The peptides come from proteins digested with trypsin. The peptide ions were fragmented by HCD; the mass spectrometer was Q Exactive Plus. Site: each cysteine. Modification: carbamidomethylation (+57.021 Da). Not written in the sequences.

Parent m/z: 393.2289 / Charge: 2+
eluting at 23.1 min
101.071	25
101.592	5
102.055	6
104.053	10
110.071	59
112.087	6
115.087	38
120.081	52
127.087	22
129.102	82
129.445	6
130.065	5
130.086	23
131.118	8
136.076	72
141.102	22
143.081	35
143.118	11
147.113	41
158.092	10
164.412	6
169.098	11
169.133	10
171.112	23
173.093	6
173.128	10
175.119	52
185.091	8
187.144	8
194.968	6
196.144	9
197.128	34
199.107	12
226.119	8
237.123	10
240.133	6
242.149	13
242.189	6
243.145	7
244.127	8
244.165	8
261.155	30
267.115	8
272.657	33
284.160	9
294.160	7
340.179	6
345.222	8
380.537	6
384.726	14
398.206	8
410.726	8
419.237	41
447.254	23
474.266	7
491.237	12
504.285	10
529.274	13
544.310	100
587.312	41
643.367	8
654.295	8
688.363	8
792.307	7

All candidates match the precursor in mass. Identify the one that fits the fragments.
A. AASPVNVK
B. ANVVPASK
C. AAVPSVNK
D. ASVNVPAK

C, AAVPSVNK. The matched b and y ions number 3 for A, 1 for B, 7 for C and 1 for D.

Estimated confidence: 0.99
Peak identities: 147.113 -> y1; 261.155 -> y2; 447.254 -> y4; 544.310 -> y5; 272.657 -> y5^2; 143.081 -> b2; 242.149 -> b3; 129.102 -> y1-H2O; 130.086 -> y1-NH3; 243.145 -> y2-H2O; 244.127 -> y2-NH3; 115.087 -> a2; 284.160 -> int VPS; 398.206 -> int PSVN